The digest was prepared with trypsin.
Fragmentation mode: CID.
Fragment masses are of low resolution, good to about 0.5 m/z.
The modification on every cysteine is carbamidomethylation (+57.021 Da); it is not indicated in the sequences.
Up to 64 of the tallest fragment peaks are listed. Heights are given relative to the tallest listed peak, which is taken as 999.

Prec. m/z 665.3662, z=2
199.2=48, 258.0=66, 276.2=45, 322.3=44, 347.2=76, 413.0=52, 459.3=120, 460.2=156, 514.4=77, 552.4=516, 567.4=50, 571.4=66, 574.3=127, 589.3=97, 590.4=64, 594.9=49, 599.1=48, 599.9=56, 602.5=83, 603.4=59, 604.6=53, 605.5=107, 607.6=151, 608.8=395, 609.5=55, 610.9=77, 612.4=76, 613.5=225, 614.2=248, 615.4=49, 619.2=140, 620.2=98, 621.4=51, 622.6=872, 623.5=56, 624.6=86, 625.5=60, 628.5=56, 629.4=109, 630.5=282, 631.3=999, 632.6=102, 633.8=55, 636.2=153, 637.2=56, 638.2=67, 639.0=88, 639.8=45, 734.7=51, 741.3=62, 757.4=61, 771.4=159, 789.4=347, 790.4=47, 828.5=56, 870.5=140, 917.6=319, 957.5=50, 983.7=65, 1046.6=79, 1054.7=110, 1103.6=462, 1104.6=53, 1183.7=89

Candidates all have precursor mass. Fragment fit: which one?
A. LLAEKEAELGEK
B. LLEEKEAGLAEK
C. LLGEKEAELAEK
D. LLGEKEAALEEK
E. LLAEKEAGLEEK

C, sequence LLGEKEAELAEK.

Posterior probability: 99%
Assigned peaks: 276.2 -> y2, 347.2 -> y3, 460.2 -> y4, 589.3 -> y5, 789.4 -> y7, 917.6 -> y8, 459.3 -> y8(2+), 1046.6 -> y9, 1103.6 -> y10, 552.4 -> y10(2+), 608.8 -> y11(2+), 741.3 -> b7, 870.5 -> b8, 983.7 -> b9, 1054.7 -> b10, 1183.7 -> b11, 571.4 -> y5-H2O, 771.4 -> y7-H2O, 199.2 -> a2, 790.4 -> y7+i, 1104.6 -> y10+i